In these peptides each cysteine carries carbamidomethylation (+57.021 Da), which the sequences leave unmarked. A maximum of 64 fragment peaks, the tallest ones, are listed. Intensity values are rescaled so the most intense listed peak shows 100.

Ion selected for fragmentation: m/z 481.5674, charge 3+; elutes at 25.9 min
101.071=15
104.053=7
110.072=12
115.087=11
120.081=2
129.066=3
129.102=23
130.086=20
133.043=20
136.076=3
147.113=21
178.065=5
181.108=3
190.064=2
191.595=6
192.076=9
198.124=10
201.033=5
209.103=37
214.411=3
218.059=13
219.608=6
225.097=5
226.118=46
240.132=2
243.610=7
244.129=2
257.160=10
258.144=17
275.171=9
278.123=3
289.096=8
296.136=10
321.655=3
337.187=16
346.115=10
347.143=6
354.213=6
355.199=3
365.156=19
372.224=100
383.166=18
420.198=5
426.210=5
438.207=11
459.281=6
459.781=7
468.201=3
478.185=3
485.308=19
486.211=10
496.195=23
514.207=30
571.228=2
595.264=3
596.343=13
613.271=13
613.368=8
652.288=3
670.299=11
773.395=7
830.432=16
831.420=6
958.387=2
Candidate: AHSSMVGCQLPQK
ID confidence: 0.99
Mods: only the fixed ones
Formula: C59H99N19O19S2
Error: -0.2 ppm
Stretches of unproven order: A1-H2
Fragment matches: y1 +K (147.113), y2 +Q (275.171), y3 +P (372.224), y4 +L (485.308), y5 +Q (613.368), y6 +C (773.395), b2 +AH (209.103), b3 +S (296.136), b4 +S (383.166), b5 +M (514.207), b6 +V (613.271), b7 +G (670.299), b9 +CQ (958.387), y1-18 (129.102), y1-17 (130.086), y2-18 (257.160), y2-17 (258.144), y3-18 (354.213), y3-17 (355.199), y5-17 (596.343), b3-18 (278.123), b4-18 (365.156), b5-18 (496.195), b6-18 (595.264), b7-18 (652.288), a2 (181.108), a5 (486.211), GC-28 internal (190.064), PQ-28 internal (198.124), GC internal (218.059), HS internal (225.097), PQ internal (226.118), CQ internal (289.096), GCQ internal (346.115), Q immonium (101.071), M immonium (104.053), H immonium (110.072), C(cam) immonium (133.043)

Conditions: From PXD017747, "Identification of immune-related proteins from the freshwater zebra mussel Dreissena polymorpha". Species: Dreissena polymorpha. Proteins were cut into peptides with trypsin. Acquisition was done on Q Exactive HF.